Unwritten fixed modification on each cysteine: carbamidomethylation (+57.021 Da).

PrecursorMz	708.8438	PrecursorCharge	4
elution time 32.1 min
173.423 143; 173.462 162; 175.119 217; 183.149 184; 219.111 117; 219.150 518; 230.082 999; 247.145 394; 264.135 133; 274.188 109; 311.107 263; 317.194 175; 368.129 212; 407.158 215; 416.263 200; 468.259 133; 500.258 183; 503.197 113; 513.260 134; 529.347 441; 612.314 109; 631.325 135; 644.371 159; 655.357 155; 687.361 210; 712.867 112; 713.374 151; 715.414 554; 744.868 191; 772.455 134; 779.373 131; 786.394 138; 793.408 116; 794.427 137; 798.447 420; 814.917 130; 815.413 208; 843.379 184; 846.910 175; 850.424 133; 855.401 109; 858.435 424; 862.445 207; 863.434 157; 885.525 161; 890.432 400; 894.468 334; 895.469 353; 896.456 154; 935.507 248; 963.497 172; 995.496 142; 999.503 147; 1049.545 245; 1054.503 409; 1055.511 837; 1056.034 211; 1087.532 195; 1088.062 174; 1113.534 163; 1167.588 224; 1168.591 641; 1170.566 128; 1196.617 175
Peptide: YM(+15.99)GYKPSPLSGFDLFNHM(+15.99)ADIVAAR 99%
PTMs: oxidation on M2 and oxidation on M18 | Protein: R-phenyllactate dehydratase, medium subunit (fldB, D5RC20) | Species: Fusobacterium nucleatum | Observed mass: 2831.346 Da | Residues whose order the peaks leave open: Y1-M2, Y4-K5, P6-S7, P8-L9, G11-F12, L14-F15
Peak annotations:
173.423 143 = unassigned; 173.462 162 = unassigned; 175.119 217 = y1; 183.149 184 = unassigned; 219.111 117 = unassigned; 219.150 518 = unassigned; 230.082 999 = unassigned; 247.145 394 = unassigned; 264.135 133 = unassigned; 274.188 109 = unassigned; 311.107 263 = b2; 317.194 175 = y3; 368.129 212 = b3; 407.158 215 = int(SGFD); 416.263 200 = y4; 468.259 133 = y9-CH4SO 2+; 500.258 183 = y9 2+; 503.197 113 = unassigned; 513.260 134 = unassigned; 529.347 441 = y5; 612.314 109 = unassigned; 631.325 135 = unassigned; 644.371 159 = y6; 655.357 155 = y12-CH4SO 2+; 687.361 210 = y12 2+; 712.867 112 = y13-CH4SO 2+; 713.374 151 = y13-CH4SO 2+ 13C; 715.414 554 = y7; 744.868 191 = y13 2+; 772.455 134 = unassigned; 779.373 131 = b7-CH4SO; 786.394 138 = unassigned; 793.408 116 = unassigned; 794.427 137 = unassigned; 798.447 420 = y8-CH4SO; 814.917 130 = y15-CH4SO 2+; 815.413 208 = y15-CH4SO 2+ 13C; 843.379 184 = b7; 846.910 175 = y15 2+; 850.424 133 = unassigned; 855.401 109 = unassigned; 858.435 424 = y16-CH4SO 2+; 862.445 207 = y8; 863.434 157 = unassigned; 885.525 161 = unassigned; 890.432 400 = y16 2+; 894.468 334 = unassigned; 895.469 353 = unassigned; 896.456 154 = unassigned; 935.507 248 = y9-CH4SO; 963.497 172 = y18-CH4SO 2+; 995.496 142 = y18 2+; 999.503 147 = y9; 1049.545 245 = y10-CH4SO; 1054.503 409 = unassigned; 1055.511 837 = unassigned; 1056.034 211 = unassigned; 1087.532 195 = y20 2+; 1088.062 174 = unassigned; 1113.534 163 = y10; 1167.588 224 = unassigned; 1168.591 641 = unassigned; 1170.566 128 = unassigned; 1196.617 175 = y11-CH4SO

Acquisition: Sample source (organism): Fusobacterium nucleatum subsp. nucleatum ATCC 23726. Recorded for this sample: strain: ATCC 23726. The protease here was trypsin. Acquisition details: instrument Orbitrap Fusion, fragmentation HCD.